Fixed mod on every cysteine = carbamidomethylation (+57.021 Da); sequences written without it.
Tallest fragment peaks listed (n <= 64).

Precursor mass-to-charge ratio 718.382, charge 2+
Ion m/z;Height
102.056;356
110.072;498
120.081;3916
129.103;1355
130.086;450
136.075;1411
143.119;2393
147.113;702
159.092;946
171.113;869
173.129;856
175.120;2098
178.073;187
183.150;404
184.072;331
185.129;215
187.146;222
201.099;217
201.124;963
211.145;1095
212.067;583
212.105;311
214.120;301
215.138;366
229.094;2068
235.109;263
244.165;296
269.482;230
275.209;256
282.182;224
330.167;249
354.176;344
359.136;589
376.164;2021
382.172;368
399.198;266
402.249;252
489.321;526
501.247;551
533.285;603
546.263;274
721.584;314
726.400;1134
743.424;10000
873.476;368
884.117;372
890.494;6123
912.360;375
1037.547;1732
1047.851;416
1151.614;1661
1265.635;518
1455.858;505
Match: AVNNFFPLMQVR (99%)
Chemical formula: C66H102N18O16S
Explained intensity: 72%
Peak annotations: 120.081 is immonium F, 143.119 is a2, 171.113 is b2, 175.120 is y1, 183.150 is PL-28 internal, 201.099 is NN-28 internal, 211.145 is PL internal, 214.120 is VN internal, 229.094 is NN internal, 376.164 is NNF internal, 382.172 is b4-17, 399.198 is b4, 402.249 is y3, 533.285 is y4, 546.263 is b5, 726.400 is y6-17, 743.424 is y6, 873.476 is y7-17, 890.494 is y7, 1037.547 is y8, 1151.614 is y9, 1265.635 is y10

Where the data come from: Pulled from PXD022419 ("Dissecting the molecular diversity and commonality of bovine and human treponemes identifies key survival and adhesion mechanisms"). Sample conditions: material: cell pellet. Digestion of the proteins employed trypsin. Recorded on Q Exactive.